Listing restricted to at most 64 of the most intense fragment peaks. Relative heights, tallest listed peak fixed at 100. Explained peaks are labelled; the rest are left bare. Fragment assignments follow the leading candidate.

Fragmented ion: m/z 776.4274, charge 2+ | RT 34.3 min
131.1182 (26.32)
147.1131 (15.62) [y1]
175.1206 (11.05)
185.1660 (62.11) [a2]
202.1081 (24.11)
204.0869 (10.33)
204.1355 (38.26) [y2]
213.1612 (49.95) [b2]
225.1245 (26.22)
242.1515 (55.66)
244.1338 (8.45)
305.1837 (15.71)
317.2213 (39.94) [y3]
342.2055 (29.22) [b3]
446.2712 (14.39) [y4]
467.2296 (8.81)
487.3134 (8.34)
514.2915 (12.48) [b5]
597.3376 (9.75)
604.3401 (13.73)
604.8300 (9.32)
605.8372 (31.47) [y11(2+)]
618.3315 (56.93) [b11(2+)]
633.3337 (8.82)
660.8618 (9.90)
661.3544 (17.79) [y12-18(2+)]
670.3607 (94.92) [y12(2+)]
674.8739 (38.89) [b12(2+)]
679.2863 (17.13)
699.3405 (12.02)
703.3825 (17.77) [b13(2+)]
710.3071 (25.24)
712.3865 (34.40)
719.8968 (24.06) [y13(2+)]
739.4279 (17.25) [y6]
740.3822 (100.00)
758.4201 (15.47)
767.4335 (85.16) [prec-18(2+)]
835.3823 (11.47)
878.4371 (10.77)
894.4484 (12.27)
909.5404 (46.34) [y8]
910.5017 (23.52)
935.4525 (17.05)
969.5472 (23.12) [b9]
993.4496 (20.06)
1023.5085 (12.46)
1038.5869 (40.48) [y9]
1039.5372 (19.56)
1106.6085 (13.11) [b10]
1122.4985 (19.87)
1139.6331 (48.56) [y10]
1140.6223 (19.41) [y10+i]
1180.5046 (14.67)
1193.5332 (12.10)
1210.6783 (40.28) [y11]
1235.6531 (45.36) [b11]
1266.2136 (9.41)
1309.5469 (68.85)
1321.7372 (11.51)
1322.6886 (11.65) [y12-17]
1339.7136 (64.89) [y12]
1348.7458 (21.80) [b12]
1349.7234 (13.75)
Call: LVEATEGLRHEIGK
Posterior probability: 0.99
Other contenders: none
PTMs: none | Molecular formula: C67H114N20O22 | Intensity explained: 58% | Species: Mus musculus | Measured neutral mass: 1550.840 Da | Residues whose order the peaks leave open: G7-L8

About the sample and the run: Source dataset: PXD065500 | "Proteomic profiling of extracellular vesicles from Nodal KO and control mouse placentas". The material is from Mus musculus. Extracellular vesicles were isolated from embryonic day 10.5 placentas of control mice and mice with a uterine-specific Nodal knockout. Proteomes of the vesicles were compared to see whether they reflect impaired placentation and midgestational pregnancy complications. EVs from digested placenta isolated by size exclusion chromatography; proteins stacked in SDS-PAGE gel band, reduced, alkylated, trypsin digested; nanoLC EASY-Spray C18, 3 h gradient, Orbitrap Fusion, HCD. Conditions of this sample: material: placental extracellular vesicles; time: embryonic day 10.5; extract: size exclusion chromatography EVs, gel band. The peptides result from digestion with trypsin. Which instrument? Orbitrap Fusion.